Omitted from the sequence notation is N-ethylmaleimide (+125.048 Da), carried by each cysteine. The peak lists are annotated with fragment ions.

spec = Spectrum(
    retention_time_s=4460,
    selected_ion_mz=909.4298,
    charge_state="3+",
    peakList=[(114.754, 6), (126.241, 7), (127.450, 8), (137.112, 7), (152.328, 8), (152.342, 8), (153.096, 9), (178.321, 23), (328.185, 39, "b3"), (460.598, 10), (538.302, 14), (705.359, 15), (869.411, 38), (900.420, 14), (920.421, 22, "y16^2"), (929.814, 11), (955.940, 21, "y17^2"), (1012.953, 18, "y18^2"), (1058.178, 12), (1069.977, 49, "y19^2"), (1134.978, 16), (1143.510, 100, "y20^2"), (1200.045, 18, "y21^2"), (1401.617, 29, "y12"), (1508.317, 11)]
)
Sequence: LDVIFNNAGIMHPQDDNALNTEER
Certainty: 90%
Chemical formula: C115H180N34O41S; Calculated monoisotopic mass: 2725.2766 Da; Share of listed intensity explained: 58%; Backbone bonds with an ion: 7 of 23; Neutral mass: 2725.268 Da; Order not fixed by the main ion series: L1-V3, G9-H12, P13-R24

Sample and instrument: Species in the dataset: Yarrowia lipolytica and Rhodotorula toruloides. Proteins were proteolysed with trypsin. The fragmentation method was HCD.